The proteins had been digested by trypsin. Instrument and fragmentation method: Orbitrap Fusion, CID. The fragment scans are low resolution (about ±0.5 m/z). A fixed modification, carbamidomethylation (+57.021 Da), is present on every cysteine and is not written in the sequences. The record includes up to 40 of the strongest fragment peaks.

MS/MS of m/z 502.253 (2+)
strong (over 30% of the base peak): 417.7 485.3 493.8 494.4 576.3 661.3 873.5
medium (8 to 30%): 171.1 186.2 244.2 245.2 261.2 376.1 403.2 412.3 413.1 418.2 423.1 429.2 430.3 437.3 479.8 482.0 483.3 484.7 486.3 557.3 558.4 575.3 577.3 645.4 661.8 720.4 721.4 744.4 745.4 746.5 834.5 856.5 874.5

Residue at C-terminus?
L/I, that is, leucine or isoleucine.

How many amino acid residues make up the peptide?
Its length is 10 residues.

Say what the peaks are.
m/z 261.2: y2 +EL
m/z 376.1: y3 +D
m/z 575.3: y5 +AK
m/z 745.4: y7 +GL
m/z 429.2: b5
m/z 557.3: y5-18
m/z 412.3: b5-17

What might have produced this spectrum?
SGNGLAKDEL
Estimated confidence: secure, 99%
Alternative assignments: nothing close

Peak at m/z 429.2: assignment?
Identity of m/z 429.2: b5 - the first 5 residues (SGNGL), charge 1+.

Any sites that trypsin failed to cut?
The count is 1, after K7.

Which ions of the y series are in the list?
y2, y3, y5 and y7.